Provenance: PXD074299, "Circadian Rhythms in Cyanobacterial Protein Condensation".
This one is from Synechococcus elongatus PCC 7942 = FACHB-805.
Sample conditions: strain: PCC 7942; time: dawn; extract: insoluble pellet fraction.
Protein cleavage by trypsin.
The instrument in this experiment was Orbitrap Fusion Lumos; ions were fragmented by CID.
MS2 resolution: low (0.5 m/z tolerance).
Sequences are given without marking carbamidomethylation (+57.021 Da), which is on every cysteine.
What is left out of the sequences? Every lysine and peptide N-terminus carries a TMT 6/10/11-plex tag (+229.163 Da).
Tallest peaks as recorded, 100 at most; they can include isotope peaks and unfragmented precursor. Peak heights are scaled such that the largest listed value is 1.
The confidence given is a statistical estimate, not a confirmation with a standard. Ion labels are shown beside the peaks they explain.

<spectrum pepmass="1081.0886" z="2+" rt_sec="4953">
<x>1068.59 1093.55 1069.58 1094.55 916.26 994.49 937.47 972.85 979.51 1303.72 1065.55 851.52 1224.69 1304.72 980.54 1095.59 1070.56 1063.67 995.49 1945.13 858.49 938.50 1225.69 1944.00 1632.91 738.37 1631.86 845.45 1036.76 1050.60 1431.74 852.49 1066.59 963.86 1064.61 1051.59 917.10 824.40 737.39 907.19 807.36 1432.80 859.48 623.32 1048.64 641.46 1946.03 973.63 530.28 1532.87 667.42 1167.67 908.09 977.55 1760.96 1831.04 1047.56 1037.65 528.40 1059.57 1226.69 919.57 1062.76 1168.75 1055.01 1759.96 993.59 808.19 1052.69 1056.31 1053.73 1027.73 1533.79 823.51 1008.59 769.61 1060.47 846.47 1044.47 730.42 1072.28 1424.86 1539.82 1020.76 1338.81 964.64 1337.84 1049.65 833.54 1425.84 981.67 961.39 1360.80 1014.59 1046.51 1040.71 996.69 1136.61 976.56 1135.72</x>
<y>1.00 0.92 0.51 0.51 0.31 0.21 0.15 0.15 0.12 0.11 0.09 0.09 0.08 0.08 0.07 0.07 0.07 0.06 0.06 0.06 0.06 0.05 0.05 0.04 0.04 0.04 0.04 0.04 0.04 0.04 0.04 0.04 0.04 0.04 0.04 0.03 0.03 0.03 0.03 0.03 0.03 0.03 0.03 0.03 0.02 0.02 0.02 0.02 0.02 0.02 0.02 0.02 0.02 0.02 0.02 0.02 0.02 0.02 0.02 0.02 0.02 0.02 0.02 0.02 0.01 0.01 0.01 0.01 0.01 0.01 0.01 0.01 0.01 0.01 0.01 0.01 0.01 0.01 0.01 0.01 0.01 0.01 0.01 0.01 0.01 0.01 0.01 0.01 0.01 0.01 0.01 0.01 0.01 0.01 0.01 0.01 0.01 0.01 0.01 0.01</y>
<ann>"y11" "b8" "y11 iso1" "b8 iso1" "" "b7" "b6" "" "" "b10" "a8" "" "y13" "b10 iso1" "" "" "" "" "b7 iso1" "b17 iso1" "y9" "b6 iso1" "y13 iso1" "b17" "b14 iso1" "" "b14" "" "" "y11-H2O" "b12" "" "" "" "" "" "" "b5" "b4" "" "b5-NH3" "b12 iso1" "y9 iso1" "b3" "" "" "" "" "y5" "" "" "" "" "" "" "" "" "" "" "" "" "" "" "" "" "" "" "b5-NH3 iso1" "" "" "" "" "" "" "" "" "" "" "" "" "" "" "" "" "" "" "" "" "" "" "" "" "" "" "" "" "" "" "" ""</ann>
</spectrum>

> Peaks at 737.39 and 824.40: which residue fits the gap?
Difference 87.01, in line with serine (S) (residue mass 87.03).

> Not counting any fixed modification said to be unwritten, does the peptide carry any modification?
No, none to report.

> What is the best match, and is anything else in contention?
#1 ETYNSLGVPIGATVQAIQA	high, 99%

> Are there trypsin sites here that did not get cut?
The peptide contains none.

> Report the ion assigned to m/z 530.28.
The peak at m/z 530.28 is y5: the last 5 residues (QAIQA), charge 1+.

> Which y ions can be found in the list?
y5, y9, y11 and y13.